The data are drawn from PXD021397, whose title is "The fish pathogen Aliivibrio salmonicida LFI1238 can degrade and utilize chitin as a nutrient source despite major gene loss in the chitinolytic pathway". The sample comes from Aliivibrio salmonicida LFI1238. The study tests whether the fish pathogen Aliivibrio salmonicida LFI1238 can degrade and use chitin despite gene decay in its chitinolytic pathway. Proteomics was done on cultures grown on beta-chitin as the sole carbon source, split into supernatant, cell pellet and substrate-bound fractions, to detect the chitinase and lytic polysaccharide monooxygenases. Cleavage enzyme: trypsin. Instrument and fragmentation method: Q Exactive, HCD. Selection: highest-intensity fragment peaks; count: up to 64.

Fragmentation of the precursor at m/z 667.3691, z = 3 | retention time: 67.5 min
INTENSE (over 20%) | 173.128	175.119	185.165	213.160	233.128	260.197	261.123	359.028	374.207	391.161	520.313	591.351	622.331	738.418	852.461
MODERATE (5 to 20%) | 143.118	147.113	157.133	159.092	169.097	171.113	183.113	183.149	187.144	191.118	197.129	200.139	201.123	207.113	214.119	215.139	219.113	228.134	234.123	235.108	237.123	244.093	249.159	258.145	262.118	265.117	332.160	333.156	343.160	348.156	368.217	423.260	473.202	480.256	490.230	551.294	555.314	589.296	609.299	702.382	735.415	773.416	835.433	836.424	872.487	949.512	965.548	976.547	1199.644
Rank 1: LVVNEFVAYLNFAPYLK - 0.99
Mods: none; Precursor mass error: +1.8 ppm; Backbone bonds with an ion: 13 of 16; Protein: Nucleoside permease (VSAL_I0616, B6ENG0); Location: 328-344; Taxon: Aliivibrio salmonicida; Measured neutral mass: 1999.085 Da; Order not fixed by the main ion series: L1-V2, V3-E5
Fragment ions: {"520.31": "y4", "185.17": "a2", "852.46": "y7", "260.20": "y2", "591.35": "y5", "213.16": "b2", "374.21": "internal-PYL", "738.42": "y6", "391.16": "internal-NEF", "147.11": "y1", "965.55": "y8", "343.16": "internal-VNE", "836.42": "y14-NH3²⁺", "490.23": "internal-VNEF", "702.38": "b6", "872.49": "b8", "835.43": "y7-NH3", "332.16": "internal-APY", "555.31": "b5", "423.26": "y3", "1199.64": "y10", "333.16": "internal-NFA"}